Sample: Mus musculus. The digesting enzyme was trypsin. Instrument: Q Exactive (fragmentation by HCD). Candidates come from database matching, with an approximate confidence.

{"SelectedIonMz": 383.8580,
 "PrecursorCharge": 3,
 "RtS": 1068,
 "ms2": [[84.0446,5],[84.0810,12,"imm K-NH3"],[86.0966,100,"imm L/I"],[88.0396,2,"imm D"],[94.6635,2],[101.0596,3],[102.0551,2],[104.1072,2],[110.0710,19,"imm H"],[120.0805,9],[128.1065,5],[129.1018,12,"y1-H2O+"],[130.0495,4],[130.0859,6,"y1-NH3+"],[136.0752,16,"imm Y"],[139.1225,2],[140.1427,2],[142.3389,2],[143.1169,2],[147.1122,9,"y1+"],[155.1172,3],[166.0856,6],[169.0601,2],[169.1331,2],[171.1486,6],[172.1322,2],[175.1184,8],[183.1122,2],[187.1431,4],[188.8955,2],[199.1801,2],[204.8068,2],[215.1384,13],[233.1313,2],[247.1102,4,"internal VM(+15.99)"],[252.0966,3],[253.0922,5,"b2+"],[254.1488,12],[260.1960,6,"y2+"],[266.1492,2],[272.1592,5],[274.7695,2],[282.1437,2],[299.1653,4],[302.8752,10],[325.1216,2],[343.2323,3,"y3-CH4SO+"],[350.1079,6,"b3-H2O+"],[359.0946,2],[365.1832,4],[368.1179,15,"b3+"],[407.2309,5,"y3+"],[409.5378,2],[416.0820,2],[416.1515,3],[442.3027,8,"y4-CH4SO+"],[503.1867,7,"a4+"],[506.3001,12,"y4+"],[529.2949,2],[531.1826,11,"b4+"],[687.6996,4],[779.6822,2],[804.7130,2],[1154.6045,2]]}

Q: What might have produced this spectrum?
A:
  HDDYLVM(+15.99)LK - almost certain, 99%

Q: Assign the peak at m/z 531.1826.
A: The peak at m/z 531.1826 comes from b4+, that is, the first 4 residues (HDDY), charge 1+.

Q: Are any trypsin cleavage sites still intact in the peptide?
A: Count: 0.